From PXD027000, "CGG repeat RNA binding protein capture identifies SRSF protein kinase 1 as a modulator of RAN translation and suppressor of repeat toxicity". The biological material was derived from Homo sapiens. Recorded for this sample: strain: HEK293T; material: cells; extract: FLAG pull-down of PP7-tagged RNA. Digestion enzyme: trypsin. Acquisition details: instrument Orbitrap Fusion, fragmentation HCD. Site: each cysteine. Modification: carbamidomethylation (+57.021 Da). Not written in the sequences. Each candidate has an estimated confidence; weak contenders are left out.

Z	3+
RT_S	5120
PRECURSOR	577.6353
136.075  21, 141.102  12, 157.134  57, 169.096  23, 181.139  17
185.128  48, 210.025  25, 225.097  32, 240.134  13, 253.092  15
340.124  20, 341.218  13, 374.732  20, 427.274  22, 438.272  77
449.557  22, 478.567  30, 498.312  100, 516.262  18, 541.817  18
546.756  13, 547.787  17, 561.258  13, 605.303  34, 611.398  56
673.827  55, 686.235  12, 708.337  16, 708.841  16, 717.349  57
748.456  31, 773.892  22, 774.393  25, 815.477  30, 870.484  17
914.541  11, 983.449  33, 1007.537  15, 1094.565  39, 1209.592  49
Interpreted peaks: y1 at 181.139, y3 at 427.274, y4 at 498.312, y5 at 611.398, y6 at 748.456, y6++ at 374.732, y9 at 1007.537, y10 at 1094.565, y10++ at 547.787, y11 at 1209.592, y11++ at 605.303, y12++ at 673.827, y13++ at 717.349, y13+++ at 478.567, y14++ at 773.892, y14+++ at 516.262, b2 at 185.128, b10 at 983.449, y13-H2O++ at 708.337, y13-NH3++ at 708.841, a2 at 157.134, int SH at 225.097, int HD at 253.092, int SHD at 340.124, y14++ 13C at 774.393
Assignment: ALLSHDSGSDHLAFVR[Label:13C(6)]
Reliability: 99%
Not ruled out: none found
Mods: a heavy SILAC label on R16
Formula: C69[13C]6H117N23O24
Calculated monoisotopic mass: 1729.8843 Da
Precursor error: -0.1 ppm
Intensity explained: 72%
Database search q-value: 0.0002
Protein: ATP-dependent RNA helicase DHX30 (DHX30, Q7L2E3)
Species: Homo sapiens
Measured neutral mass: 1729.884 Da
Order taken from the database: A1-L2, G8-D10, F14-V15